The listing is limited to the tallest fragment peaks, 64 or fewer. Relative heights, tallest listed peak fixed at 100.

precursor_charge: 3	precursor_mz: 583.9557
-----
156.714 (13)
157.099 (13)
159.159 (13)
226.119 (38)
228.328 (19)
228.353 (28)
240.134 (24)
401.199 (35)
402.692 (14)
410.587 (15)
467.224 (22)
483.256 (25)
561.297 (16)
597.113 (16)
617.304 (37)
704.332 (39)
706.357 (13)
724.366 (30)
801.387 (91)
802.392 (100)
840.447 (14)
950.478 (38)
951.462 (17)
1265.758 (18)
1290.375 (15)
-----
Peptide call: KEPQPSGPQPSGGAGGGGGK
Reliability: probable, 90%
Not ruled out: none
PTMs: none
Molecular formula: C72H116N24O27
Calculated mass: 1748.8442 Da
Matched intensity: 65%
Bonds covered: 6 of 19
Identified fragments: PQ internal = 226.119 | b2-18 = 240.134 | y11(2+) = 401.199 | PQPSG internal = 467.224 | b4 = 483.256 | y9 = 617.304 | y10 = 704.332 | b7-18 = 706.357 | b7 = 724.366 | y11 = 801.387 | b19(2+) = 802.392

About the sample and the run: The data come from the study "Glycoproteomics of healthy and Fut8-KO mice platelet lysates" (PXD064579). The sample under study is from Mus musculus. The study checks by N-glycoproteomics whether knocking out Fut8, the enzyme that adds core fucose, removes core fucosylation from mouse platelet proteins. Platelet lysates from healthy wild-type mice (n = 3) and Fut8 knockout mice (n = 3) were compared. For digestion, trypsin was used. The instrument was Orbitrap Exploris 480, and the fragmentation method was HCD.